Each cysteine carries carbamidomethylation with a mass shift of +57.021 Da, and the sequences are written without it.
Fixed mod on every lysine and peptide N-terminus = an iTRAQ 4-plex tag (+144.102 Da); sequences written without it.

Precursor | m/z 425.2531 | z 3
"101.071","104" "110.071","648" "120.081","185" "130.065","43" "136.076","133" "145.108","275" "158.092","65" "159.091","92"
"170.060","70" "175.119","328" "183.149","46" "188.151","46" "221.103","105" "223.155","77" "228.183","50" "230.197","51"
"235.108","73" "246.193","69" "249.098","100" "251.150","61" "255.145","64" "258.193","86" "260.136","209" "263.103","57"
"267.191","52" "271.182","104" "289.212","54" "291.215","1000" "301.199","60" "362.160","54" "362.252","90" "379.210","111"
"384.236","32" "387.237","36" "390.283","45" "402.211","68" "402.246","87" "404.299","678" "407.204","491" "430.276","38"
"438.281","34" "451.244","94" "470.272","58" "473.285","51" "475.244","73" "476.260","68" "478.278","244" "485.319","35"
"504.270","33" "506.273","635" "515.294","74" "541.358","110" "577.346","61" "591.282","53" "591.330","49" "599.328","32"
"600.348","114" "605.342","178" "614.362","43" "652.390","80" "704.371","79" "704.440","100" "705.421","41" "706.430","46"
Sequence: DFVVQHLK (99%)
Elemental formula: C54[13C]6H96N14[15N]2O14
Mass error: -4.6 ppm
Share of listed intensity explained: 62%
Protein: Sushi domain-containing protein 2 (Susd2, Q9DBX3)
Species: Mus musculus
Observed mass: 1272.737 Da
Residues the ladder does not order: none
Interpreted peaks: y1 (291.215), y2 (404.299), immonium H (110.071), b3 (506.273), b2 (407.204), intact tag (145.108), a3 (478.278), b1 (260.136), immonium F (120.081), b4 (605.342), a2 (379.210), y3 (541.358), immonium Q (101.071), y3++ (271.182), y4-NH3 (652.390), internal-HL-CO (223.155), a4 (577.346), internal-HL (251.150)

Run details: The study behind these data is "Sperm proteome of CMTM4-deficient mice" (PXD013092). Source species: Mus musculus. Digested with trypsin. Spectrometer: Q Exactive.